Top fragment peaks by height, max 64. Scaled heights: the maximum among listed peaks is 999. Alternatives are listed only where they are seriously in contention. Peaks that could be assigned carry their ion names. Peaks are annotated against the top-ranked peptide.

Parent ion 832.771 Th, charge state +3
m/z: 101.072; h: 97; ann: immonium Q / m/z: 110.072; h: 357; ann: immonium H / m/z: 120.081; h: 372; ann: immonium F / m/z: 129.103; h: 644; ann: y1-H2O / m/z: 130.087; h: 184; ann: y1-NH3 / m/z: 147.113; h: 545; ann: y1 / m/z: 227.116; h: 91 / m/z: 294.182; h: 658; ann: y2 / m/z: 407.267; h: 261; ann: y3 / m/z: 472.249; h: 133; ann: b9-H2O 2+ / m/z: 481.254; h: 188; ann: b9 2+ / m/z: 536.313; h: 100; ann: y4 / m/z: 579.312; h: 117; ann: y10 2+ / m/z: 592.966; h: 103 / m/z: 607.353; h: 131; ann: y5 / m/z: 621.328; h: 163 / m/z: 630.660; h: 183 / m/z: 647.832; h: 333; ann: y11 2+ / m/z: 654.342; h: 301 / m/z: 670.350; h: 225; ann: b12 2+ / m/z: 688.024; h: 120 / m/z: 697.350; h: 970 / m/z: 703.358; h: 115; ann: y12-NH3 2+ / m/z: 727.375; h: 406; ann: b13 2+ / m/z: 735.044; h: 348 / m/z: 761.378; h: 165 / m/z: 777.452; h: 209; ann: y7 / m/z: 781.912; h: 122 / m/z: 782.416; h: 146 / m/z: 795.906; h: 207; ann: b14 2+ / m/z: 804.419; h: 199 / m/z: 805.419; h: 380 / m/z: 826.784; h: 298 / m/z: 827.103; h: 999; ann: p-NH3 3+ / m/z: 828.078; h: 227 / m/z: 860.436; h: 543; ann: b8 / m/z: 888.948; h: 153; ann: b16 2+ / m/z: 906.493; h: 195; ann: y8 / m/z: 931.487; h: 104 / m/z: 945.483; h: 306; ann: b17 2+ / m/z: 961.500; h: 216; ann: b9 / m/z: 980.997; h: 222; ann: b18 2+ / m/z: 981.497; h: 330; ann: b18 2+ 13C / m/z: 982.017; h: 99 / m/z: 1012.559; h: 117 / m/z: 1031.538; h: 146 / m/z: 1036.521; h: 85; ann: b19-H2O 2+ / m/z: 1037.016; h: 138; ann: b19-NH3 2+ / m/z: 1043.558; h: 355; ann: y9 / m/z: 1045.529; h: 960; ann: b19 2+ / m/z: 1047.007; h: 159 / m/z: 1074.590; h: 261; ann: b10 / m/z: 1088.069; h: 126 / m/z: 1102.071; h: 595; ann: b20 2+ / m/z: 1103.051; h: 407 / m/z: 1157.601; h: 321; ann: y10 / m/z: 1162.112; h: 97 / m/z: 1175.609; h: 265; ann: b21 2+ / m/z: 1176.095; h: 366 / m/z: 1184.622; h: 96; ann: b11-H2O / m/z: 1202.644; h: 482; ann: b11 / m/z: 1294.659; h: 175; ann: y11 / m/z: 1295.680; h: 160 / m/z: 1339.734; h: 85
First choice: SR(me)E(me)TVSTATLQHNHEGLAELFK 0.60; or none of these 0.40

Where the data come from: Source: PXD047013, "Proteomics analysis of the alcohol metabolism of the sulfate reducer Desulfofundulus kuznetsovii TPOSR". The sample comes from Desulfofundulus sp. TPOSR. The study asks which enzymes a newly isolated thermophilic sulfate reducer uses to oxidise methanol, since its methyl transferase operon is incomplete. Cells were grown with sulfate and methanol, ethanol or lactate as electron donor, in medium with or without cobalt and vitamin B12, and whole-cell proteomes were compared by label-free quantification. Recorded for this sample: strain: TPOSR (DSM 110707); genome: GCF_011393055.1; material: cells; treatment: lactate (20 mM) as electron donor; time: mid-exponential phase. Digestion was done with trypsin. Spectra were recorded on Orbitrap Exploris 480 using HCD fragmentation.